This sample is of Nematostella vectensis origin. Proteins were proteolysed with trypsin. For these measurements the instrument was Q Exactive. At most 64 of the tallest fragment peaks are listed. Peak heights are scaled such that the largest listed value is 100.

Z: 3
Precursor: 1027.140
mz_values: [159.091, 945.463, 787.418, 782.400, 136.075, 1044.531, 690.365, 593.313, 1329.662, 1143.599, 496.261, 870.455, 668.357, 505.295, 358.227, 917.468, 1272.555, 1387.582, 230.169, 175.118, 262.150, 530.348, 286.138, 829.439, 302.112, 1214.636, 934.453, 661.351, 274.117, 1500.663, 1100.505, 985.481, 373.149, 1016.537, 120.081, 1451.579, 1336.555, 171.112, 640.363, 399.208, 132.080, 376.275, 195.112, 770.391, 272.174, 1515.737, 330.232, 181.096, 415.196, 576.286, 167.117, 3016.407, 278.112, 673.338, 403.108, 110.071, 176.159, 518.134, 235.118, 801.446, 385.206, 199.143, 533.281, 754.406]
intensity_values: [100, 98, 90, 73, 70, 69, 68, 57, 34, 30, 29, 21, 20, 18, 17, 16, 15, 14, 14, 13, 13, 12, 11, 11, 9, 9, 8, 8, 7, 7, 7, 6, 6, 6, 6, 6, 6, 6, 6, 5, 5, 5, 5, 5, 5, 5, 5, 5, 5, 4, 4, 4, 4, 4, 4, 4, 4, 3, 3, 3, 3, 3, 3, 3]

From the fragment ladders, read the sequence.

Precursor (3+) at m/z 1027.140: neutral mass 3078.398 Da.

y ladder, starting at 19.018 for water plus a proton, read from the C-terminus:
y1 175.118: +156.100 = R
y2 262.150: +87.032 = S
y3 399.208: +137.058 = H
y4 496.261: +97.053 = P
y5 593.313: +97.052 = P
y6 690.365: +97.052 = P
y7 787.418: +97.053 = P
y8 934.453: +147.035 = M(+15.99)
y(n) 1336.555: +402.102 = residues not identified by this step
y(n) 1451.579: +115.024 = D
Interval from the last y ion to the full peptide (MH+): 1627.83 = residues not identified by this step

Beginning at a proton (1.007), read the b ions from the N-terminus:
b1 358.227: +357.220 = Q with the terminal +229.16
b2 505.295: +147.068 = F
b3 668.357: +163.062 = Y
b4 782.400: +114.043 = N
b5 945.463: +163.063 = Y
b6 1044.531: +99.068 = V
b7 1143.599: +99.068 = V
b8 1214.636: +71.037 = A
b9 1329.662: +115.026 = D
b10 1515.737: +186.075 = W

From b 1515.737, y 1451.579 and the neutral mass: 113.10 = L/I

These steps get as far as [+229.1629]-QFYNYVVADWLD[gap 402.102]M[+15.9949]PPPPHSR, leaving the gaps open. L = Leu or Ile.

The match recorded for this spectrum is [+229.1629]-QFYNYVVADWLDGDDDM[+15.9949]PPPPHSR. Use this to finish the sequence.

The gap of 402.102 is GDDD, calculated 402.102.
Calculated mass 3078.402 Da; observed 3078.398 Da.

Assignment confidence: 99%
Peak annotations: 110.071 [imm H], 120.081 [imm F], 136.075 [imm Y], 159.091 [imm W], 167.117 [internal PP-28], 171.112 [internal VA], 175.118 [y1], 195.112 [internal PP], 199.143 [internal VV], 230.169 [whole tag], 235.118 [internal PH], 262.150 [y2], 274.117 [internal DW-28], 278.112 [internal YN], 286.138 [internal VAD], 302.112 [internal DW], 330.232 [a1], 358.227 [b1], 373.149 [internal ADW], 385.206 [y7-18^2+], 399.208 [y3], 403.108 [internal DGDD], 415.196 [internal DWL], 496.261 [y4], 505.295 [b2], 576.286 [y5-17], 593.313 [y5], 640.363 [a3], 668.357 [b3], 673.338 [y6-17], 690.365 [y6], 754.406 [a4], 770.391 [y7-17], 782.400 [b4], 787.418 [y7], 870.455 [y8-64], 917.468 [a5], 934.453 [y8], 945.463 [b5], 985.481 [y9-64], 1016.537 [a6], 1044.531 [b6], 1100.505 [y10-64], 1143.599 [b7], 1214.636 [b8], 1272.555 [y12-64], 1329.662 [b9], 1336.555 [y12], 1387.582 [y13-64], 1451.579 [y13], 1500.663 [y14-64], 1515.737 [b10]